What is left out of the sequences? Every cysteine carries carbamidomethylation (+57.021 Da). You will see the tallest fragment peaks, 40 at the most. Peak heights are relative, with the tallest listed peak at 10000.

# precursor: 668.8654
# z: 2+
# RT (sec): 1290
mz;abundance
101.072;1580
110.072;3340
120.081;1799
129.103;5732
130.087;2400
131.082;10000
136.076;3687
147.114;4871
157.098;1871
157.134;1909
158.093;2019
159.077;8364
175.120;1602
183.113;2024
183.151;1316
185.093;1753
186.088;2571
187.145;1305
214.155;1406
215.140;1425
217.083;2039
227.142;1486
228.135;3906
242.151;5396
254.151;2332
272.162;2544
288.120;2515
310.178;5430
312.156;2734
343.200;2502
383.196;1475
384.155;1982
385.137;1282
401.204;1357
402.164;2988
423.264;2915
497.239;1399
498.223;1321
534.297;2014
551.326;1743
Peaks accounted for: y1 +K (147.114), y2 +Y (310.178), y3 +L (423.264), y4 +Q (551.326), b2 +SA (159.077), b3 +L (272.162), y1-H2O (129.103), y1-NH3 (130.087), y4-NH3 (534.297), b3-H2O (254.151), a2 (131.082), internal NA-CO (158.093), internal NA (186.088), internal TL-CO (187.145), internal LQ-CO (214.155), internal TL (215.140), internal DT (217.083), internal LN (228.135), internal LQ (242.151), internal ADT (288.120), internal TLQ (343.200), internal ADTL (401.204), internal NADT (402.164), immonium Q (101.072), immonium Y (136.076)
What it could be:
1. SALNADTLQLYK | high, 99%
Modifications: none
Molecular formula: C59H97N15O20
Calculated monoisotopic mass: 1335.7034 Da
Mass error: +9.6 ppm
Cleavages seen: 6 of 11

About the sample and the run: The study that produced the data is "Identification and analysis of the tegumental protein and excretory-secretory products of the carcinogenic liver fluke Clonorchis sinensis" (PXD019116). Organisms in this study: Rattus norvegicus and Clonorchis sinensis. Protease for the digest: trypsin. The spectra were recorded on LTQ Orbitrap Elite.